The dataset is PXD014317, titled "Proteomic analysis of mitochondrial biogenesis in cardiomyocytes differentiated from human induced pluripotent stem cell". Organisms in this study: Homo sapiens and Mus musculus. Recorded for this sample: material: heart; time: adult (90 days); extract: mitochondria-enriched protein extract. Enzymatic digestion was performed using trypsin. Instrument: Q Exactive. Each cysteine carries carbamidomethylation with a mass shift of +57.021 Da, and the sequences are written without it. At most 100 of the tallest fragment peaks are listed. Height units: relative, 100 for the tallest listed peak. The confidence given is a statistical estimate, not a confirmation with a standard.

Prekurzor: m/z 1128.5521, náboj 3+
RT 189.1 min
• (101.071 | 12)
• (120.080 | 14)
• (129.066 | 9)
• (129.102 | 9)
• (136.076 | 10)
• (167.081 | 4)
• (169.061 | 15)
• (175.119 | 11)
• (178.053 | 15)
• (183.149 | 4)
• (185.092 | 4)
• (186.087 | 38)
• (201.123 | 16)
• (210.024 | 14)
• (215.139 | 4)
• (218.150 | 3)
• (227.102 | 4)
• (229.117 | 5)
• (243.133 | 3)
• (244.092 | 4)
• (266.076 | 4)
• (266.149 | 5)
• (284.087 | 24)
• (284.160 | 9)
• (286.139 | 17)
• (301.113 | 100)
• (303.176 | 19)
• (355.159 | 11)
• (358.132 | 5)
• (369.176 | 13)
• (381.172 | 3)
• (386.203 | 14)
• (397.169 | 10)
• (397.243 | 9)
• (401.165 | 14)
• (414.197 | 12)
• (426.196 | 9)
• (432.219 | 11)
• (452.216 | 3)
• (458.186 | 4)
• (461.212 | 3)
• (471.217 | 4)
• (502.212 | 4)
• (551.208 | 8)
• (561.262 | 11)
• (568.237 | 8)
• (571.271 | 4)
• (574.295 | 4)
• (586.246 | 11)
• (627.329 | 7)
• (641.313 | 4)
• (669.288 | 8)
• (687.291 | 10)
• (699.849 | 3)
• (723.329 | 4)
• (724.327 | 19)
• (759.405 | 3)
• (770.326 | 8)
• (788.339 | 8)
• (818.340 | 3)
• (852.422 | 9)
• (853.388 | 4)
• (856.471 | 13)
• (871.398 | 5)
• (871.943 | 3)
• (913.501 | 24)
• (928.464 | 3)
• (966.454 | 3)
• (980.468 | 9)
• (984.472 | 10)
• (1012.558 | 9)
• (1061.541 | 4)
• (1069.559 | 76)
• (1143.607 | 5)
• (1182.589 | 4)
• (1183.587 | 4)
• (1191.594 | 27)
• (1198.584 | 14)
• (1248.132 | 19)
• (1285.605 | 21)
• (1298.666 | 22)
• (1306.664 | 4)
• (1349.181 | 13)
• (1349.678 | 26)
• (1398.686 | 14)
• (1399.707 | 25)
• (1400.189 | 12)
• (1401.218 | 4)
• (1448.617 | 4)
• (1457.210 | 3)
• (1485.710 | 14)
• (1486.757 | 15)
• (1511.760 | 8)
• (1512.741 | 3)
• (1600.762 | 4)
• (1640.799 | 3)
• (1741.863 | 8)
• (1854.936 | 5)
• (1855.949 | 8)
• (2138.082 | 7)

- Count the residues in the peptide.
  A total of 30 residues.

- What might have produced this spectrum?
  GQDLGDTTTLEDPSVITEILSAFQKYEEQR [99%]

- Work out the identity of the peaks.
  101.071,immonium Q
120.080,immonium F
136.076,immonium Y
167.081,internal PS-H2O
169.061,b2-NH3
175.119,y1
185.092,internal PS
186.087,b2
201.123,internal LS
215.139,internal TL
229.117,internal DL
243.133,internal LE
244.092,internal QD
266.149,internal PSV-H2O
284.087,b3-NH3
284.160,internal PSV
286.139,internal DLG
301.113,b3
303.176,y2
386.203,a4
397.169,b4-NH3
397.243,internal PSVI
401.165,internal DLGD
414.197,b4
432.219,y3
471.217,b5
561.262,y4
568.237,b6-H2O
586.246,b6
627.329,internal PSVITE
669.288,b7-H2O
687.291,b7
699.849,y11^2+
724.327,y5
770.326,b8-H2O
788.339,b8
852.422,y6
980.468,y7
984.472,b10-H2O
1069.559,y18^2+
1182.589,y20-H2O^2+
1191.594,y20^2+
1198.584,y9
1248.132,y21^2+
1285.605,y10
1298.666,y22^2+
1349.181,y23^2+
1349.678,y23^2+ M+1
1398.686,y11
1399.707,y24^2+
1457.210,y25^2+
1485.710,y26^2+
1511.760,y12
1640.799,y13
1741.863,y14
1854.936,y15
1855.949,y15 M+1
2138.082,y18